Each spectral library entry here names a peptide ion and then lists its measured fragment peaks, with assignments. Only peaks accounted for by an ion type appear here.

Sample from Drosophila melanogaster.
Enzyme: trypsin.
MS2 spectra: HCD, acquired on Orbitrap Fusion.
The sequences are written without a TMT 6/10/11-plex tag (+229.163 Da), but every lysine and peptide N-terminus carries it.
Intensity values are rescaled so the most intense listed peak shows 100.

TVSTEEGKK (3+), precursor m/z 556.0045
230.170,100 tag ion
303.223,11 a1
331.218,31 b1
376.276,29 y1
395.781,30 y3++
402.292,7 a2
430.287,20 b2
460.303,18 y4++
517.319,11 b3
524.824,7 y5++
550.002,20 parent-H2O+++
575.348,11 y6++
618.366,7 b4
618.864,34 y7++
645.870,9 b8++
668.399,33 y8++
747.410,14 b5
790.557,9 y3
876.453,14 b6
919.599,6 y4
1048.641,4 y5
1149.690,4 y6
1236.723,5 y7
Confidence in the match: 0.99